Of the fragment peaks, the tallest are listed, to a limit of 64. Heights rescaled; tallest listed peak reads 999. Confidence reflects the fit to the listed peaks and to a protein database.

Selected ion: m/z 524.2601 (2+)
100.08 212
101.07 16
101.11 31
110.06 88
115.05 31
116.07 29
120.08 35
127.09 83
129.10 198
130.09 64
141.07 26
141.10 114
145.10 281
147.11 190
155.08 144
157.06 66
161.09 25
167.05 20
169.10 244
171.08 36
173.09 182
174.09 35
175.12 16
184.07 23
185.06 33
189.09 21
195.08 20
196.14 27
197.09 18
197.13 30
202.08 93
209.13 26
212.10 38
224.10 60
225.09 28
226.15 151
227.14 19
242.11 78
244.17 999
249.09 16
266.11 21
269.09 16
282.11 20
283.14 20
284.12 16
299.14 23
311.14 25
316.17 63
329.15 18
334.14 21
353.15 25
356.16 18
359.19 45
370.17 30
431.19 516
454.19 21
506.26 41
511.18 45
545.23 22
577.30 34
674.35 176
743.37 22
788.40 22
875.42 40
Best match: ATSNPAFDPK [0.99]
PTMs: none | Precursor mass error: +2.3 ppm | Bond coverage: 8 of 9 | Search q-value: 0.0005 | Precursor neutral mass: 1046.506 Da | Residues whose order the peaks leave open: A1-T2
Fragment annotation:
100.08 212 ?
101.07 16 ?
101.11 31 immonium K
110.06 88 ?
115.05 31 ?
116.07 29 ?
120.08 35 immonium F
127.09 83 ?
129.10 198 y1-H2O
130.09 64 y1-NH3
141.07 26 ?
141.10 114 int(PA-CO)
145.10 281 a2
147.11 190 y1
155.08 144 b2-H2O
157.06 66 ?
161.09 25 int(TS-CO)
167.05 20 ?
169.10 244 int(PA)
171.08 36 int(TS-H2O)
173.09 182 b2
174.09 35 int(SN-CO)
175.12 16 ?
184.07 23 int(SN-H2O)
185.06 33 ?
189.09 21 int(TS)
195.08 20 ?
196.14 27 ?
197.09 18 ?
197.13 30 ?
202.08 93 int(SN)
209.13 26 ?
212.10 38 int(NP)
224.10 60 ?
225.09 28 ?
226.15 151 y2-H2O
227.14 19 y2-NH3
242.11 78 b3-H2O
244.17 999 y2
249.09 16 ?
266.11 21 ?
269.09 16 ?
282.11 20 ?
283.14 20 int(NPA)
284.12 16 ?
299.14 23 int(SNP)
311.14 25 ?
316.17 63 int(PAF)
329.15 18 ?
334.14 21 int(AFD)
353.15 25 ?
356.16 18 b4-H2O
359.19 45 y3
370.17 30 int(SNPA)
431.19 516 int(PAFD)
454.19 21 b5-NH3
506.26 41 y4
511.18 45 ?
545.23 22 ?
577.30 34 y5
674.35 176 y6
743.37 22 ?
788.40 22 y7
875.42 40 y8

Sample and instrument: Digestion protease: trypsin. What were the spectra measured on? Q Exactive.